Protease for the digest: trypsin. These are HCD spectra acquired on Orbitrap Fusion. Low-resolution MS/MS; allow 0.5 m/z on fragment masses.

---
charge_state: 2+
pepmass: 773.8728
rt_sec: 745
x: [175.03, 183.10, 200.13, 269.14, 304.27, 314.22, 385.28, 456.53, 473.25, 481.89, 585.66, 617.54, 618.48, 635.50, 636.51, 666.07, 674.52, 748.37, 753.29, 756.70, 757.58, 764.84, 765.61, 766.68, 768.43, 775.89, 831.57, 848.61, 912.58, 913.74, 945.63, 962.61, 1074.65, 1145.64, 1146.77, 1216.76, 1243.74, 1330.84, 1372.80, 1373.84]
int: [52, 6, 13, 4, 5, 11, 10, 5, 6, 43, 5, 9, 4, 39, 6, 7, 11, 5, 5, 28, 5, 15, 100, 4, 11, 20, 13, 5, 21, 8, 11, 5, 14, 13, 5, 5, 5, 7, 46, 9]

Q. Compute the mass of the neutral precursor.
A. 1545.731 Da, calculated as (m/z − 1.00728) × 2.

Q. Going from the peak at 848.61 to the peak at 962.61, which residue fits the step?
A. The peaks are 114.00 apart, matching asparagine (N) with residue mass 114.04.

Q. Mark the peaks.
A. y(1)+ +R at 175.03 | y(2)+ +E at 304.27 | y(5)+ +PYA at 635.50 | y(7)+ +GR at 848.61 | y(8)+ +N at 962.61 | y(8)++ at 481.89 | y(12)++ at 674.52 | b(2)+ +AQ at 200.13 | b(3)+ +N at 314.22 | b(4)+ +A at 385.28 | b(5)+ +A at 456.53 | b(8)+ +ENG at 756.70 | b(9)+ +R at 912.58 | b(12)+ +PYA at 1243.74 | b(13)+ +E at 1372.80 | y(7)-NH3+ at 831.57 | y(8)-NH3+ at 945.63 | y(9)-NH3+ at 1074.65 | y(10)-NH3+ at 1145.64 | y(11)-NH3+ at 1216.76 | y(12)-NH3+ at 1330.84 | b(2)-NH3+ at 183.10 | y(11)++ or y(5)-H2O+ at 617.54 | p-H2O++ at 764.84 | y(5)+ M+1 at 636.51 | b(8)+ M+1 at 757.58 | b(9)+ M+1 at 913.74 | y(10)-NH3+ M+1 at 1146.77 | b(13)+ M+1 at 1373.84

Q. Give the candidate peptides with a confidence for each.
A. AQNAAENGRPYAER
Confidence in the match: secure, 99%
Alternative assignments: none found

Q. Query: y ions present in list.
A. y1, y2, y5, y7, y8 and y12.

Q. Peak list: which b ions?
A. b2, b3, b4, b5, b8, b9, b12 and b13.